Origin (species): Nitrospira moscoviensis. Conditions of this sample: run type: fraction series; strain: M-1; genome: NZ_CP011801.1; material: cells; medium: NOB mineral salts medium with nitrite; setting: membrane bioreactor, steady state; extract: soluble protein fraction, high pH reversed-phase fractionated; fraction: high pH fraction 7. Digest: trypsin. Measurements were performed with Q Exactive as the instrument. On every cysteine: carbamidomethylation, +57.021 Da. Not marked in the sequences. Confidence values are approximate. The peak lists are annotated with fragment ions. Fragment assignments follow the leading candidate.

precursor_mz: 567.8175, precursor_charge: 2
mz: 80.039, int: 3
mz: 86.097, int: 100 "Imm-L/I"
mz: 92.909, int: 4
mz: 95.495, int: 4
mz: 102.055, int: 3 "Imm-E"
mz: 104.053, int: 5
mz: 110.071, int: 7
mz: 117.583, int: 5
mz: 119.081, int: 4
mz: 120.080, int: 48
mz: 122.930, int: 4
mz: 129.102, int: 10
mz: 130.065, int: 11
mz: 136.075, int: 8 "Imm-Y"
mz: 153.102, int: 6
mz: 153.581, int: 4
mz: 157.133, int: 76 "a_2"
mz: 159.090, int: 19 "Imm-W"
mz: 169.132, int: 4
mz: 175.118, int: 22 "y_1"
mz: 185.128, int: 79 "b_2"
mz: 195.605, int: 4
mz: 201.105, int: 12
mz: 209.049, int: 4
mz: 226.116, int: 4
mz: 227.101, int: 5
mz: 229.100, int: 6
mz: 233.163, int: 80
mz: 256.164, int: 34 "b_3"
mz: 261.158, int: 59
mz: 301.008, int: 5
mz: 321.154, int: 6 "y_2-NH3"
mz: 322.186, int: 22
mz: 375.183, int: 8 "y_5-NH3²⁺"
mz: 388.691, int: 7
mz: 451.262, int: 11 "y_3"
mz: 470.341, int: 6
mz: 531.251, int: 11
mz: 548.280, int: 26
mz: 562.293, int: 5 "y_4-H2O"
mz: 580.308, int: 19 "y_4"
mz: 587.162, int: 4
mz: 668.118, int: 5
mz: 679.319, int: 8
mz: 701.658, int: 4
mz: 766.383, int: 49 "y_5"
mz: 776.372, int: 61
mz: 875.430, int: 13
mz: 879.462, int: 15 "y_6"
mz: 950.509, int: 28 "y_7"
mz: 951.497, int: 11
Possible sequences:
  ALALWELYR (confidence 99%)
Molecular formula: C55H83N13O13 | Monoisotopic mass: 1133.6233 Da | Mass error: -2.5 ppm | Bonds covered: 6 of 8 | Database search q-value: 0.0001 | Precursor neutral mass: 1133.620 Da | Residues the ladder does not order: A1-L2, L7-Y8